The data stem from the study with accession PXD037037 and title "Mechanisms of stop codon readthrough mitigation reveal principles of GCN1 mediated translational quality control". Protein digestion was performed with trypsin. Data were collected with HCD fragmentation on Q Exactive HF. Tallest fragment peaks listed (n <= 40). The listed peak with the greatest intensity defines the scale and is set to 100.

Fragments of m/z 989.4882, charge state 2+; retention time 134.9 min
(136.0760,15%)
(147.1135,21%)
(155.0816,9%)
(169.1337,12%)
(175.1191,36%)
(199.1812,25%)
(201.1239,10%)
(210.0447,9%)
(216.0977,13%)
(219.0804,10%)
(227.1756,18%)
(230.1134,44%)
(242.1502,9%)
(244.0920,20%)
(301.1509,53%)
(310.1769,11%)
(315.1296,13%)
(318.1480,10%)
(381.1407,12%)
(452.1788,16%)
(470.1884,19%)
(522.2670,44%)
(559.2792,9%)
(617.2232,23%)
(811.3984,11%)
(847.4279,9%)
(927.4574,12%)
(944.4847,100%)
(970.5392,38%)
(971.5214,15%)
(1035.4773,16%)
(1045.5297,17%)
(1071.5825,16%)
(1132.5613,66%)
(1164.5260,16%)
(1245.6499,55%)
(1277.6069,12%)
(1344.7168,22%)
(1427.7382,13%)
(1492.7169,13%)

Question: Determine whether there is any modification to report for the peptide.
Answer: Yes; oxidation on M6.

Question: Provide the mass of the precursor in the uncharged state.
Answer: M = (m/z − 1.00728) × 2 = 1976.962 Da.

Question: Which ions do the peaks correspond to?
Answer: 175.1191 y(1) +R, 522.2670 y(4) +AFE, 847.4279 y(7) +PID, 944.4847 y(8) +P, 1045.5297 y(9) +T, 1132.5613 y(10) +S, 1245.6499 y(11) +I, 1344.7168 y(12) +V, 244.0920 b(2) +QD, 315.1296 b(3) +A, 927.4574 y(8)-17, 470.1884 b(5)-17, 617.2232 b(6)-17, 216.0977 a(2), 201.1239 internal IS, 219.0804 internal AM[Oxidation], 318.1480 internal AM[Oxidation]V

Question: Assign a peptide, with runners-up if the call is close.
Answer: QDATAM[Oxidation]VISTPPIDAFER
Chance of being right: 99%

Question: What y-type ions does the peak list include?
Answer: y1, y4, y7, y8, y9, y10, y11 and y12.

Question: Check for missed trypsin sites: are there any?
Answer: Missed cleavages: none.

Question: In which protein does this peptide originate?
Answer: Transmembrane protein 53 (CELE_T10B11.6, Q9TZH8, Caenorhabditis elegans), residues 189 to 206.